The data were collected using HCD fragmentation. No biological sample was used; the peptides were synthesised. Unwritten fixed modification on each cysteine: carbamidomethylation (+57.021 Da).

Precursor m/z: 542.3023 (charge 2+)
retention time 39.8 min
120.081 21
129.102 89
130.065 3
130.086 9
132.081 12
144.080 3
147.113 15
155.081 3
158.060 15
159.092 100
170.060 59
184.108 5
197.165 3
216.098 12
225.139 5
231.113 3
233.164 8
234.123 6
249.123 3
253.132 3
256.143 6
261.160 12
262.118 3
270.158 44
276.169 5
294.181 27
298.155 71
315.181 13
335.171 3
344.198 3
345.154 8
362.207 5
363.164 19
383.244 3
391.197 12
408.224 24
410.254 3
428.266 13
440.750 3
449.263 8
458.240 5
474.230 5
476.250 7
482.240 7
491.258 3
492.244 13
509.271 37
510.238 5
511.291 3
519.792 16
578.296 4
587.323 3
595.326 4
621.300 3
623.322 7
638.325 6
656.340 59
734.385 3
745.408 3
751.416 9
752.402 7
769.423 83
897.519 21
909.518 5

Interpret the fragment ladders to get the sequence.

Precursor (2+) at m/z 542.3023: neutral mass 1082.590 Da.

y-ion series, C-terminus onward, starting at 19.018 (water plus a proton):
y1 147.113: +128.095 = K
y2 294.181: +147.068 = F
y3 408.224: +114.043 = N
y4 509.271: +101.047 = T
y5 656.340: +147.069 = F
y6 769.423: +113.083 = L/I
y7 897.519: +128.096 = K
The whole peptide (MH+) lies 186.08 above the last y ion, matching W

Reading from the N-terminal end, the b series starts at a proton (1.007):
b2 315.181: +314.174 = tentatively K + W, order unknown
b3 428.266: +113.085 = L/I

The matched peptide reads WKIFTNFK and has a calculated mass of 1082.591 Da. The mass differences alone cannot distinguish L from I.

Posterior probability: 0.99
Peak identities:
m/z 120.081: imm F
m/z 129.102: y1-H2O
m/z 130.086: y1-NH3
m/z 147.113: y1
m/z 159.092: imm W
m/z 216.098: internal TN
m/z 231.113: internal FT-H2O
m/z 233.164: internal IF-CO
m/z 234.123: internal NF-CO
m/z 249.123: internal FT
m/z 261.160: internal IF
m/z 262.118: internal NF
m/z 276.169: y2-H2O
m/z 294.181: y2
m/z 298.155: b2-NH3
m/z 315.181: b2
m/z 344.198: internal IFT-H2O
m/z 345.154: internal FTN-H2O
m/z 362.207: internal IFT
m/z 363.164: internal FTN
m/z 391.197: y3-NH3
m/z 408.224: y3
m/z 410.254: b3-H2O
m/z 428.266: b3
m/z 440.750: y7-NH3(2+)
m/z 449.263: y7(2+)
m/z 476.250: internal IFTN
m/z 491.258: y4-H2O
m/z 492.244: y4-NH3
m/z 509.271: y4
m/z 510.238: internal FTNF
m/z 638.325: y5-H2O
m/z 656.340: y5
m/z 751.416: y6-H2O
m/z 752.402: y6-NH3
m/z 769.423: y6
m/z 897.519: y7